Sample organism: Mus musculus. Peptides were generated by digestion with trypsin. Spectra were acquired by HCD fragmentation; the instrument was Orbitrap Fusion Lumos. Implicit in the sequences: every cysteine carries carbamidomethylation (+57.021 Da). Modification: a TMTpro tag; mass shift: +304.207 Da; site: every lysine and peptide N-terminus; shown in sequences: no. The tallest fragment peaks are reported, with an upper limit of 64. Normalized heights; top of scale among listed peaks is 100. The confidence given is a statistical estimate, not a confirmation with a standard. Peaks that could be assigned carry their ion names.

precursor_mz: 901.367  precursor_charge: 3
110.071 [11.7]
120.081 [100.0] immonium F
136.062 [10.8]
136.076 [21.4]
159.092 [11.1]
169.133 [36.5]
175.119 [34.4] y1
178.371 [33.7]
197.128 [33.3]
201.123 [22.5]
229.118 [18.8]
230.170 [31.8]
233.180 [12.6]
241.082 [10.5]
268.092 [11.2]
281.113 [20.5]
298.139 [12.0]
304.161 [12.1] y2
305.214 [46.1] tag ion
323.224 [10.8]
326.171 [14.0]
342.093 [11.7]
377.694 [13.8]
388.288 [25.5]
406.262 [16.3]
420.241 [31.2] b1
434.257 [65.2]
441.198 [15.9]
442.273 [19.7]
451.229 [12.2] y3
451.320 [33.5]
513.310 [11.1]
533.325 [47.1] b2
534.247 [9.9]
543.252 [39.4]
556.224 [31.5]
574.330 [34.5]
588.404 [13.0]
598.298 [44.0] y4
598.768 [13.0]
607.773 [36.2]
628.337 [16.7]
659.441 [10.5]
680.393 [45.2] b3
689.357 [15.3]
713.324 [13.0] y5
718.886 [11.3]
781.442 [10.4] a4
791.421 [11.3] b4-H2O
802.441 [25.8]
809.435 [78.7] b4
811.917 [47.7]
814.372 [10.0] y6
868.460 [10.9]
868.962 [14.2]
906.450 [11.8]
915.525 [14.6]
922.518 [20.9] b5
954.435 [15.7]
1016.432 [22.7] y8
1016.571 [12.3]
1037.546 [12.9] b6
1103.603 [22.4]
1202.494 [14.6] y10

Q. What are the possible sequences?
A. DLFELDS(+79.97)S(+79.97)EGEDSTDFFER
Confidence in the match: 0.90

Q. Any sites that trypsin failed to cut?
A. No site was missed.

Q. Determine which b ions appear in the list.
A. b1, b2, b3, b4, b5 and b6.

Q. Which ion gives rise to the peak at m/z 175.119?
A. m/z 175.119 is identified as y1, representing the last residue (R), charge 1+.